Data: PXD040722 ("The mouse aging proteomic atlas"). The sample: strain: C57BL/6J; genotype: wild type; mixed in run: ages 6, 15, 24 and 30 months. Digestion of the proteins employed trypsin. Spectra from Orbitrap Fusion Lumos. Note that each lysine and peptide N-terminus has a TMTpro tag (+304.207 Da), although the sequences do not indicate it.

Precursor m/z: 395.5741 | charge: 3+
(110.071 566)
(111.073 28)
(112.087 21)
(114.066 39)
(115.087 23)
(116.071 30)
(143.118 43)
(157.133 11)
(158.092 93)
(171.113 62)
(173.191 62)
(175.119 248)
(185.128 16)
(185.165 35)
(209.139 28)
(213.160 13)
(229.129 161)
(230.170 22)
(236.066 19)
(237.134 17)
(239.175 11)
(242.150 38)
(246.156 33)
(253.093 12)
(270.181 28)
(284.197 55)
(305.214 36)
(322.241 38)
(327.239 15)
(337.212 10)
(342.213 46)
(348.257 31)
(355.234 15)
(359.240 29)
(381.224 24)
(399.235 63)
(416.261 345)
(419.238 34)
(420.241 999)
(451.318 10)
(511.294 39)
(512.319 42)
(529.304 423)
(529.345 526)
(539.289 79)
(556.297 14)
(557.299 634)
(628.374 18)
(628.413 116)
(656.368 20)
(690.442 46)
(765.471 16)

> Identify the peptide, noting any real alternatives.
DHVLGLAR
ID confidence: 0.99

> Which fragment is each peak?
imm. H (110.071) | imm. H 13C (111.073) | imm. R-NH3 (112.087) | internal LG-CO (143.118) | internal LA-CO (157.133) | y1-NH3 (158.092) | internal LG (171.113) | y1 (175.119) | internal LA (185.128) | internal VL-CO (185.165) | internal HV-CO (209.139) | internal VL (213.160) | y2-NH3 (229.129) | internal HV (237.134) | internal GLA (242.150) | y2 (246.156) | internal VLG (270.181) | internal LGL (284.197) | cleaved tag (305.214) | y3-NH3 (342.213) | internal LGLA (355.234) | y3 (359.240) | y4-NH3 (399.235) | y4 (416.261) | b1 (420.241) | y5-NH3 (512.319) | a2 (529.304) | y5 (529.345) | b2-H2O (539.289) | b2 (557.299) | a3 (628.374) | y6 (628.413) | b3 (656.368) | y7 (765.471)

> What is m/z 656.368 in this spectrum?
The peak at m/z 656.368 belongs to b3, i.e. the first 3 residues (DHV), charge 1+.

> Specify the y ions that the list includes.
y1, y2, y3, y4, y5, y6 and y7.